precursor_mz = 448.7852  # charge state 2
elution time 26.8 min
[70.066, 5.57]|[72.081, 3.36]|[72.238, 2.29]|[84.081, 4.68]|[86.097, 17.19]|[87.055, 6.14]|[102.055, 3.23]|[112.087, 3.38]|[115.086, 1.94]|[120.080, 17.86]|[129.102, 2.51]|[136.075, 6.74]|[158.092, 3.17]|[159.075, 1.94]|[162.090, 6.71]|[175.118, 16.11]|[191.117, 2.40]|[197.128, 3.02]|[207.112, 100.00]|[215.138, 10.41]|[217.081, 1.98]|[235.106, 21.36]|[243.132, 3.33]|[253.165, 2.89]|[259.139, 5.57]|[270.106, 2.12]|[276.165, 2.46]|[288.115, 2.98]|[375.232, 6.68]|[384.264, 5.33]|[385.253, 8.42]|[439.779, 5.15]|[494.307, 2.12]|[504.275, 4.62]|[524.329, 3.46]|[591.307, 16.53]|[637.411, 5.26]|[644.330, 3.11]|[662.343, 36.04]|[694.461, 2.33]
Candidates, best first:
- ELLRPLR, probability 60%
Annotation:
[70.066, 5.57] imm P|[72.081, 3.36] ?|[72.238, 2.29] ?|[84.081, 4.68] ?|[86.097, 17.19] imm L/I|[87.055, 6.14] ?|[102.055, 3.23] a1+|[112.087, 3.38] imm R-NH3|[115.086, 1.94] ?|[120.080, 17.86] ?|[129.102, 2.51] ?|[136.075, 6.74] ?|[158.092, 3.17] y1-NH3+|[159.075, 1.94] ?|[162.090, 6.71] ?|[175.118, 16.11] y1+|[191.117, 2.40] ?|[197.128, 3.02] ?|[207.112, 100.00] ?|[215.138, 10.41] a2+|[217.081, 1.98] ?|[235.106, 21.36] ?|[243.132, 3.33] b2+|[253.165, 2.89] ?|[259.139, 5.57] ?|[270.106, 2.12] ?|[276.165, 2.46] ?|[288.115, 2.98] ?|[375.232, 6.68] ?|[384.264, 5.33] y6++|[385.253, 8.42] y3+|[439.779, 5.15] precursor-H2O++|[494.307, 2.12] b4-H2O+|[504.275, 4.62] ?|[524.329, 3.46] y4-NH3+|[591.307, 16.53] ?|[637.411, 5.26] y5-NH3+|[644.330, 3.11] ?|[662.343, 36.04] ?|[694.461, 2.33] ?
Probably mixed in: SFASEVTR, 2+, precursor 448.73. Ions: 235.106 b2+, 276.165 y2+, 375.232 y3+, 504.275 y4+, 591.307 y5+, 662.343 y6+

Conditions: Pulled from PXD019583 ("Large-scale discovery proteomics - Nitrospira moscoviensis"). Organism(s): Nitrospira moscoviensis. Sample conditions: run type: fraction series; strain: M-1; genome: NZ_CP011801.1; material: cells; medium: NOB mineral salts medium with nitrite; setting: membrane bioreactor, steady state; extract: soluble protein fraction, high pH reversed-phase fractionated; fraction: high pH fraction 8. The protease here was trypsin. Acquisition instrument: Q Exactive.